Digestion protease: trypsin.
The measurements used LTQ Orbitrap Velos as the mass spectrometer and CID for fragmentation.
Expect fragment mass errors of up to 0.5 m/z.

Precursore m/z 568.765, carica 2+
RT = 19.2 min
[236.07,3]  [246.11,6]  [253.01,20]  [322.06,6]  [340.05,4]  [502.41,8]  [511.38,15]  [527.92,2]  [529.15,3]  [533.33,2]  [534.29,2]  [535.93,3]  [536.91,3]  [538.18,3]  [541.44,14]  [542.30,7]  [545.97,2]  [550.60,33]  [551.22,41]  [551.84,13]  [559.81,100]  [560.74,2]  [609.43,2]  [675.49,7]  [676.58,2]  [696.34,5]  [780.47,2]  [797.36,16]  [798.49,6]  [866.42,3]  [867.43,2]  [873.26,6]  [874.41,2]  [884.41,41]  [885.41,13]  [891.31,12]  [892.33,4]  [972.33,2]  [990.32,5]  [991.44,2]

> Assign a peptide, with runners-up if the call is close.
DHSTSAYEVK
Assignment confidence: confident

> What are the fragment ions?
y2+ 246.11 | b2+ 253.01 | b3-H2O+ 322.06 | b3+ 340.05 | y9-H2O++ 502.41 | y9++ 511.38 | y4+ 538.18 | prec-H2O++ 559.81 | y6+ 696.34 | y7+ 797.36 | y7+ isotope 798.49 | y8-H2O+ 866.42 | b8-H2O+ 873.26 | b8-H2O+ isotope 874.41 | y8+ 884.41 | y8+ isotope 885.41 | b8+ 891.31 | b8+ isotope 892.33 | b9-H2O+ 972.33 | b9+ 990.32 | b9+ isotope 991.44